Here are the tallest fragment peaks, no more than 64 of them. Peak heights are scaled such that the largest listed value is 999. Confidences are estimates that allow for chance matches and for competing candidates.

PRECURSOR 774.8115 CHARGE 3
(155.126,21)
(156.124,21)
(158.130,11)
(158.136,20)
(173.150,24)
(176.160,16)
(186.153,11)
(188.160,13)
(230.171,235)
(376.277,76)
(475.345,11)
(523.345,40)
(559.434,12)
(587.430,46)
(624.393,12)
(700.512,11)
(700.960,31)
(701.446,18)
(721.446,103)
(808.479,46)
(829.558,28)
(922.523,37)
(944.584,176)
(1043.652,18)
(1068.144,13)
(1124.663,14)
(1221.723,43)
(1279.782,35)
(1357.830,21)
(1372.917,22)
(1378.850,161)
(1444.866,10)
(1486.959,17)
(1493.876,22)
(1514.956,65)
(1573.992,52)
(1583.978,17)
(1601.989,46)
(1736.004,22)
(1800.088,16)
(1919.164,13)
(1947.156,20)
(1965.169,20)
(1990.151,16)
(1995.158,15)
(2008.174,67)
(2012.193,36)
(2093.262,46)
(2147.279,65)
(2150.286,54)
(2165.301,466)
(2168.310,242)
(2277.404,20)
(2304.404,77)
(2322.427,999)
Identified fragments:
* 376.28 = y1 +K[+229.1629]
* 523.35 = y2 +F
* 624.39 = y3 +T
* 721.45 = y4 +P
* 808.48 = y5 +S
* 922.52 = y6 +N
* 1279.78 = y7 +K[+229.1629]
* 1378.85 = y8 +V
* 1493.88 = y9 +D
* 1736.00 = y11 +LE
* 587.43 = b1 +[+229.1629]-K[+229.1629]
* 700.51 = b2 +L
* 829.56 = b3 +E
* 944.58 = b4 +D
* 1043.65 = b5 +V
* 700.96 = b6^2 +K[+229.1629]
* 1514.96 = b7 +N
* 1601.99 = b8 +S
* 1800.09 = b10 +PT
* 1947.16 = b11 +F
* 1583.98 = b8-18
* 559.43 = a1
* 1486.96 = a7
* 1573.99 = a8
* 1919.16 = a11
* 2322.43 = precursor
* 230.17 = tag ion
Proposed peptide: [+229.1629]-K[+229.1629]LEDVK[+229.1629]NSPTFK[+229.1629]
Certainty: almost certain
Lower-ranked matches: none close
Elemental formula: C95[13C]16H184N20[15N]4O28; Calculated mass: 2321.4130 Da; Bonds covered: 11 of 11; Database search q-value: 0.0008; Source protein: Tumor protein D52 (TPD52, P55327); Species: Homo sapiens; Observed mass: 2321.413 Da; Order taken from the database: none

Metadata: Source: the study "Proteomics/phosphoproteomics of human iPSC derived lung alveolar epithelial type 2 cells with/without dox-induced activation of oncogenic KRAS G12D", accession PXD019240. The analysed material came from Homo sapiens. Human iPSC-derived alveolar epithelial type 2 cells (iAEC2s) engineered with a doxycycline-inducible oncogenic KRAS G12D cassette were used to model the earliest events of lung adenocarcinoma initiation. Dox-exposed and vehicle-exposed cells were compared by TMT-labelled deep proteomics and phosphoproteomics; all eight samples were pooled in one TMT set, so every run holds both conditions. Digestion protease: trypsin. Which instrument? Q Exactive HF-X. Processing: isotope clusters collapsed and converted to charge 1; other peaks left as measured.